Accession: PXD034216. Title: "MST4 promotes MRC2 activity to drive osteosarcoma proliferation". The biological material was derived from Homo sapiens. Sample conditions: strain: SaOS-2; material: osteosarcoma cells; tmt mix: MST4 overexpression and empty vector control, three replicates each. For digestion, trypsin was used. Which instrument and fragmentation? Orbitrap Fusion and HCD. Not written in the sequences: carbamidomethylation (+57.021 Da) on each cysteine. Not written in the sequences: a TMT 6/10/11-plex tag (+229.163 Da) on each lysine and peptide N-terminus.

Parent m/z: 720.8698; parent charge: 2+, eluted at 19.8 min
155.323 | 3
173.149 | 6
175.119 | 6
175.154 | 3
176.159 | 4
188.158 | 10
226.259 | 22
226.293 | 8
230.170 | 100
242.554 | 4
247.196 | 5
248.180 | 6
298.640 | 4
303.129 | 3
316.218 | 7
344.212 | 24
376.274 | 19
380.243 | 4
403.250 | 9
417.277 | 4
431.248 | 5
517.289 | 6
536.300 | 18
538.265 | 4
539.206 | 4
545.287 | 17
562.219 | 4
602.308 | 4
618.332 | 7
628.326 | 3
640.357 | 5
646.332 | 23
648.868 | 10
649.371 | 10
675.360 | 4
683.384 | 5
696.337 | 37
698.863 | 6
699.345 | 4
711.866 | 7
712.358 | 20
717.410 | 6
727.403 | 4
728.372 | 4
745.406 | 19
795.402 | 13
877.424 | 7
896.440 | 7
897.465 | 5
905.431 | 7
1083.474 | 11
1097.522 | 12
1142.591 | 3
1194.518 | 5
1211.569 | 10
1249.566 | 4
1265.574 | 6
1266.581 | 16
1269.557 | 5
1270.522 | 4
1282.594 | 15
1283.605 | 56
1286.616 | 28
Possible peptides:
  NSNTVCCK - 0.99
Monoisotopic mass: 1439.7267 Da | Error: -1.1 ppm | Intensity explained: 52% | Bond coverage: 7 of 7 | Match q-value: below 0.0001 | Protein's organism: Homo sapiens | Order not shown by the fragments: none
Peak identities: 230.170: tag ion; 303.129: internal SNT; 316.218: a1; 344.212: b1; 376.274: y1; 403.250: a2; 431.248: b2; 517.289: a3; 536.300: y2; 545.287: b3; 628.326: b4-18; 646.332: b4; 696.337: y3; 711.866: precursor-18^2; 712.358: precursor-17^2; 717.410: a5; 728.372: b5-17; 745.406: b5; 795.402: y4; 896.440: y5; 905.431: b6; 1097.522: y7